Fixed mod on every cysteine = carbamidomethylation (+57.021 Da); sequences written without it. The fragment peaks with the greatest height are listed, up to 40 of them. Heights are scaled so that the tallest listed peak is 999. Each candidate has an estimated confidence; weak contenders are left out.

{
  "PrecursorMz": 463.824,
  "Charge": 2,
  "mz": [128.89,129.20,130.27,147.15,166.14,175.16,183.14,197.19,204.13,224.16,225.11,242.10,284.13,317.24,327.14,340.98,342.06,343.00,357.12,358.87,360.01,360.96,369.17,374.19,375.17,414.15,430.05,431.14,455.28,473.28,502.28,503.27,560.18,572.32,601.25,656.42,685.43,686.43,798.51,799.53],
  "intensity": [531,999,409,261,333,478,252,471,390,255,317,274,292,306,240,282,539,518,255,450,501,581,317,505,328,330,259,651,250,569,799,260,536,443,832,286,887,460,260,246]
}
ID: KIIVVGLGK
Estimated confidence: 99%
Modified residues: none
Chemical formula: C44H83N11O10
Monoisotopic mass: 925.6324 Da
Intensity explained: 32%
Cleavages seen: 8 of 8
Protein: Probable cytosol aminopeptidase (pepA, Q11A96)
Taxon: Trichodesmium erythraeum
Residues whose order the peaks leave open: none
What each peak is: 685.43 is y(7), 473.28 is y(5), 374.19 is y(4), 686.43 is y(7) iso1, 572.32 is y(6), 204.13 is y(2), 225.11 is b(2)-NH3, 317.24 is y(3), 242.10 is b(2), 147.15 is y(1), 798.51 is y(8), 357.12 is y(4)-NH3, 224.16 is b(2)-H2O, 327.14 is a(3)

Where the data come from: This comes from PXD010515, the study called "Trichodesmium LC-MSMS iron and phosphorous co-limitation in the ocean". Sample from Trichodesmium erythraeum IMS101. Experimental condition: strain: IMS101. The proteins had been digested by trypsin. Source instrument: Orbitrap Fusion. Low-resolution MS/MS; allow 0.5 m/z on fragment masses.